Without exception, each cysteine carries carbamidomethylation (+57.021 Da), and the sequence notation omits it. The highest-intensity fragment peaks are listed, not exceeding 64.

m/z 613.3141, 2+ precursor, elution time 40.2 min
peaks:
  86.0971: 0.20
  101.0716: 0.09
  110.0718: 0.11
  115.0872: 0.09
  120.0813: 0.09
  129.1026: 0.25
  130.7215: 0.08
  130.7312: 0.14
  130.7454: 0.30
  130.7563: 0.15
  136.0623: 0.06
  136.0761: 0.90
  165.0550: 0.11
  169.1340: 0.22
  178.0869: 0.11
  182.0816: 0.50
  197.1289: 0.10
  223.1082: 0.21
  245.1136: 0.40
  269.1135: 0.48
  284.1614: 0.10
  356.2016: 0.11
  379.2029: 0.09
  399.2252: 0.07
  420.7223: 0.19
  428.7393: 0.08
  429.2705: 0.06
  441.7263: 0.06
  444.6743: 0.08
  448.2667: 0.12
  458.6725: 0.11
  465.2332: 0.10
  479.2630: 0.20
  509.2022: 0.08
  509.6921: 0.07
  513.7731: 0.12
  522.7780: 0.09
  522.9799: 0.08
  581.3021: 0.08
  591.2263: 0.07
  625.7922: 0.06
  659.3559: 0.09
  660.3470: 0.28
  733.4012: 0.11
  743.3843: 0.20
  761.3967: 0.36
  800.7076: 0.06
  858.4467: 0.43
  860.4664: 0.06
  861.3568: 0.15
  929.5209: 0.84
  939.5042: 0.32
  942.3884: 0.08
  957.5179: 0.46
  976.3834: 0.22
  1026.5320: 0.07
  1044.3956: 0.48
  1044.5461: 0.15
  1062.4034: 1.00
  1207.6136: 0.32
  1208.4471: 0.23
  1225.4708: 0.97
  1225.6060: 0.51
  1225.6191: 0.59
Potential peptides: {"RKYPDTPVSY": "confident"}
Modified residues: none; Calculated monoisotopic mass: 1224.6139 Da; Mass error: -0.2 ppm; Matched intensity: 45%; Cleavages seen: 6 of 9; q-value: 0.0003; Protein: EP300-interacting inhibitor of differentiation 3 (EID3, Q8N140); Measured neutral mass: 1224.614 Da
Peak identities: 136.0761 Imm-Y, 182.0816 y1, 269.1135 y2, 284.1614 int PVS, 420.7223 b7-H2O++, 448.2667 b3, 465.2332 y4, 479.2630 b8++, 513.7731 b9-H2O++, 522.7780 b9++, 660.3470 b5, 733.4012 a6, 743.3843 b6-H2O, 761.3967 b6, 858.4467 b7, 929.5209 a8, 939.5042 b8-H2O, 957.5179 b8, 1026.5320 b9-H2O, 1044.5461 b9, 1225.6191 prec

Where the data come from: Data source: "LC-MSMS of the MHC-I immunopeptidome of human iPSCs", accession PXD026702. Species of origin: Homo sapiens. The peptides were analyzed without enzymatic digestion. The measurements were made on Q Exactive HF.